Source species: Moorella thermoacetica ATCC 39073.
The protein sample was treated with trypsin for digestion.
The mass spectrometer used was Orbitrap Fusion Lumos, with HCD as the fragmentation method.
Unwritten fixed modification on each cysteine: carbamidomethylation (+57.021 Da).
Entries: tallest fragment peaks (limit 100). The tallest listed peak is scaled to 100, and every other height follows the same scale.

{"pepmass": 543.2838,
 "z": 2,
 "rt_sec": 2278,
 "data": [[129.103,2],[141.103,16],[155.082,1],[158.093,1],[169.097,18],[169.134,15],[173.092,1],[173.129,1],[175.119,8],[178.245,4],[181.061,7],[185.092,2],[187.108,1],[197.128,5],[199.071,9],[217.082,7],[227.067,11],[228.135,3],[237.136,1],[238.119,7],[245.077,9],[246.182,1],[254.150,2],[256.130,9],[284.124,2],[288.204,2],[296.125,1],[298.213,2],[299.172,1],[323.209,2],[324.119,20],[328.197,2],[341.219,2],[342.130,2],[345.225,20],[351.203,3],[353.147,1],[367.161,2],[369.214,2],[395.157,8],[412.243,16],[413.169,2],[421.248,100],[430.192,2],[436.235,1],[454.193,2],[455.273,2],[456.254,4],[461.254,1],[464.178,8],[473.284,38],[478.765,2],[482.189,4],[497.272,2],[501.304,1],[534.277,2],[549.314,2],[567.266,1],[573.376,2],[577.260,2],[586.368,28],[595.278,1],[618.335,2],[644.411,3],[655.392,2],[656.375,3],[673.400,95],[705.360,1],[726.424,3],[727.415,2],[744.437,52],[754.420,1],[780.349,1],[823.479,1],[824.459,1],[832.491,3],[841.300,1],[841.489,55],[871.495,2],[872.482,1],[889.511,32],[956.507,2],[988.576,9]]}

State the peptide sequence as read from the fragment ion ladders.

For the precursor at m/z 543.2838 in charge state 2+, the neutral mass is 1084.553 Da.

Series: y; read from: C-terminus; start: water plus a proton (19.018):
y1 175.119: +156.101 = R
y2 288.204: +113.085 = L/I
y3 345.225: +57.021 = G
y4 473.284: +128.059 = Q
y5 586.368: +113.084 = L/I
y6 673.400: +87.032 = S
y7 744.437: +71.037 = A
y8 841.489: +97.052 = P
Subtracting the last y ion from MH+: 244.07 = tentatively D + E, or M(+15.99) + P, order unknown

b ladder as read from the N-terminus, with a proton (1.007) as the base:
b2 245.077: +244.070 = tentatively D + E, or M(+15.99) + P, order unknown
b3 342.130: +97.053 = P
b4 413.169: +71.039 = A

Putting the steps together: [244.070]PASLQGLR. This is not a full sequence. L is written for L/I.

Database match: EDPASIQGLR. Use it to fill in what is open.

ED weighs 244.070, for the gap of 244.070.
The whole peptide comes to 1084.551 Da, against 1084.553 measured.

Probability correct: 0.99
Matched peaks: int(PA-28) (141.103); y1-17 (158.093); int(PA) (169.097); y1 (175.119); a2 (217.082); b2-18 (227.067); int(PAS-18) (238.119); b2 (245.077); int(PAS) (256.130); int(DPA) (284.124); y2 (288.204); int(IQG) (299.172); b3-18 (324.119); y3-17 (328.197); b3 (342.130); y3 (345.225); int(PASI) (369.214); b4-18 (395.157); y8-18(2+) (412.243); b4 (413.169); y8(2+) (421.248); y4-18 (455.273); y4-17 (456.254); y4 (473.284); y9(2+) (478.765); b5-18 (482.189); int(PASIQ) (497.272); p-18(2+) (534.277); y5 (586.368); b6-18 (595.278); y6-18 (655.392); y6-17 (656.375); y6 (673.400); y7-18 (726.424); y7-17 (727.415); y7 (744.437); b8-18 (780.349); y8-18 (823.479); y8-17 (824.459); y8 (841.489)